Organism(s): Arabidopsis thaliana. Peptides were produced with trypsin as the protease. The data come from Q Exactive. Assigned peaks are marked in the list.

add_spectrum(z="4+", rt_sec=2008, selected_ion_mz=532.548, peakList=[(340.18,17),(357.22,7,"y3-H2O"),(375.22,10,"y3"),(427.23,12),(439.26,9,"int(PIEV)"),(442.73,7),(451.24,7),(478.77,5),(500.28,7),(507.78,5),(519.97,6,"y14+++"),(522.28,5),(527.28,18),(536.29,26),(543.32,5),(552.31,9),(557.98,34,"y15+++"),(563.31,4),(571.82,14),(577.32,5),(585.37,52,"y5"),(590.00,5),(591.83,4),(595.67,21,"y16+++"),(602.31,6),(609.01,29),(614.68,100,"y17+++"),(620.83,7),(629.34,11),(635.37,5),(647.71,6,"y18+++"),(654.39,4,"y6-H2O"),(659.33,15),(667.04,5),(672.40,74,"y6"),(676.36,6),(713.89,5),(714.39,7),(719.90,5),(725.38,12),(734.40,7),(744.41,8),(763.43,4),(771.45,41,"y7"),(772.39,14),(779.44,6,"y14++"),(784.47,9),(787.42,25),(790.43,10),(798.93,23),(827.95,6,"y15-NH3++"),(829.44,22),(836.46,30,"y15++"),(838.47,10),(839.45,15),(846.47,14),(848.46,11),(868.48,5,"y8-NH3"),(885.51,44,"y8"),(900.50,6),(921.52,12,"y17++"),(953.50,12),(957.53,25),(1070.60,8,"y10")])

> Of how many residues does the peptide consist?
Number of residues: 20.

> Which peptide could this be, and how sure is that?
EGVGLNMRSIGKNVSPIEVK
Confidence in the match: 0.99
Next best: n/a

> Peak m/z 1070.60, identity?
You are looking at y10 at m/z 1070.60, which corresponds to the last 10 residues (GKNVSPIEVK), charge 1+.